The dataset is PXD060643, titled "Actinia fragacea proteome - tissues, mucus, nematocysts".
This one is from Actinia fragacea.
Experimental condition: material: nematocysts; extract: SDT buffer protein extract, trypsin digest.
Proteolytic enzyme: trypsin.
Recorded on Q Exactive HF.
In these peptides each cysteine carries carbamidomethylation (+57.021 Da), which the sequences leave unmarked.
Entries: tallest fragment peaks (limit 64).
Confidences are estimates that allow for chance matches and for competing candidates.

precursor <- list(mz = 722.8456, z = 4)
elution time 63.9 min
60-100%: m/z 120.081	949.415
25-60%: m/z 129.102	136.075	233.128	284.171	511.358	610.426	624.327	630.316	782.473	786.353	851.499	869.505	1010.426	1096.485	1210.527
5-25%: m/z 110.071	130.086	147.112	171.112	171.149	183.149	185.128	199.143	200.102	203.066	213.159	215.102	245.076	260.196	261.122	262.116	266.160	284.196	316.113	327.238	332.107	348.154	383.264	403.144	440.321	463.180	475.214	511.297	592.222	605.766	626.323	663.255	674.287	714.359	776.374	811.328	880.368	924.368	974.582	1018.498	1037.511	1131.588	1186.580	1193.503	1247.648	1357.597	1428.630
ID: KVVLAVDGSPYSDEAFNFYCDNLHK, confident
Modified residues: only the fixed ones | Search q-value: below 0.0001 | Protein match: Uncharacterized protein LOC116304096 (LOC116304096, A0A6P8IR66) | Residues: 5-29 | Neutral mass: 2887.353 Da | Residues the ladder does not order: K1-V3, D7-G8, P10-Y11, S12-E14, N22-L23
Matched peaks: 120.081 immonium F, 949.415 y7, 136.075 immonium Y, 511.358 b5, 786.353 y6, 233.128 int(PY-CO), 869.505 b9, 129.102 y1-H2O, 610.426 b6, 1210.527 y9, 1096.485 y8, 782.473 b8, 284.171 y2, 851.499 b9-H2O, 1010.426 y16 2+, 463.180 int(PYSD), 663.255 int(PYSDEA), 261.122 int(PY), 1357.597 y10, 147.112 y1, 880.368 y14 2+, 110.071 immonium H, 403.144 int(SDEA), 440.321 b4, 626.323 y5, 348.154 int(SPY), 171.149 int(VV-CO), 332.107 int(SDE), 245.076 int(DE), 316.113 int(DEA), 266.160 y2-H2O, 327.238 b3, 511.297 y4, 383.264 int(VVLA), 592.222 int(PYSDE), 262.116 int(FN), 1428.630 y11, 203.066 int(SD), 215.102 int(VD), 213.159 int(VL), 199.143 int(VV), 130.086 y1-NH3, 475.214 y7 2+, 284.196 int(VLA), 1193.503 y9-NH3, 605.766 y9 2+, 171.112 int(AV), 185.128 int(LA)